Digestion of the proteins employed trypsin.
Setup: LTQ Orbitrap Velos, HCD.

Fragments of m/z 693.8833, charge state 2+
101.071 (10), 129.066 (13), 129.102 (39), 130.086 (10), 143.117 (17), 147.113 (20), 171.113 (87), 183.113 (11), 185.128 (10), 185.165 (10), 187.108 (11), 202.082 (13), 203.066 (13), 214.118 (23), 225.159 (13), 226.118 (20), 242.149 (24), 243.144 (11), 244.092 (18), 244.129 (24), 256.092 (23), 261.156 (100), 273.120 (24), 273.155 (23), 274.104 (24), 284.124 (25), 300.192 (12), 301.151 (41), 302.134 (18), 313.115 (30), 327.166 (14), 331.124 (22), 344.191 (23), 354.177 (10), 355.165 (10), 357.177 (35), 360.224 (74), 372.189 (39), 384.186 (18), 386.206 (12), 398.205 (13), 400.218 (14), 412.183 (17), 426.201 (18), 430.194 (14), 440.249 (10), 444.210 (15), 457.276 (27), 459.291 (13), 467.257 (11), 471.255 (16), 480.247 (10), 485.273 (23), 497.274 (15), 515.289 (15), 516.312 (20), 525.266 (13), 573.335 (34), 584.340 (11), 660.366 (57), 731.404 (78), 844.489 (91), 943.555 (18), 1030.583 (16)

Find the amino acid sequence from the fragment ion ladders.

Precursor m/z = 693.8833, charge = 2+, neutral mass = 1385.752 Da.

The y series goes from the C-terminus, and its starting value is water plus a proton (19.018):
y1 147.113: +128.095 = K
y2 261.156: +114.043 = N
y3 360.224: +99.068 = V
y4 459.291: +99.067 = V
y5 516.312: +57.021 = G
y6 573.335: +57.023 = G
y7 660.366: +87.031 = S
y8 731.404: +71.038 = A
y9 844.489: +113.085 = L/I
y10 943.555: +99.066 = V
y11 1030.583: +87.028 = S
Step from the last y ion to MH+: 356.18 = an open gap

b-ion ladder, read starting at the N-terminus, from a single proton (1.007):
b2 171.113: +170.106 = possibly A + V, or G + L/I (order not shown)
b3 242.149: +71.036 = A
b4 357.177: +115.028 = D
b5 444.210: +87.033 = S

Reading, N- to C-terminus: [170.106]ADSVLASGGVVNK (unresolved stretches are given as masses). I and L are not distinguished.

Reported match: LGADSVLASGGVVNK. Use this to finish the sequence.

LG weighs 170.106, for the gap of 170.106.
Peptide mass: 1385.751 Da (calculated).

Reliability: 0.99
Peak annotations:
* 101.071 = int GA-CO
* 129.066 = int GA
* 129.102 = y1-H2O
* 130.086 = y1-NH3
* 143.117 = a2
* 147.113 = y1
* 171.113 = b2
* 185.128 = int LA
* 187.108 = int SV
* 202.082 = int SGG
* 203.066 = int DS
* 214.118 = int VN
* 242.149 = b3
* 243.144 = y2-H2O
* 244.092 = int GAD
* 244.129 = y2-NH3
* 256.092 = int ADS-H2O
* 261.156 = y2
* 273.120 = int ASGG
* 274.104 = int ADS
* 284.124 = int DSV-H2O
* 300.192 = int SVL
* 301.151 = int SGGV
* 302.134 = int DSV
* 331.124 = int GADS
* 357.177 = b4
* 360.224 = y3
* 426.201 = b5-H2O
* 444.210 = b5
* 459.291 = y4
* 516.312 = y5
* 525.266 = b6-H2O
* 573.335 = y6
* 660.366 = y7
* 731.404 = y8
* 844.489 = y9
* 943.555 = y10
* 1030.583 = y11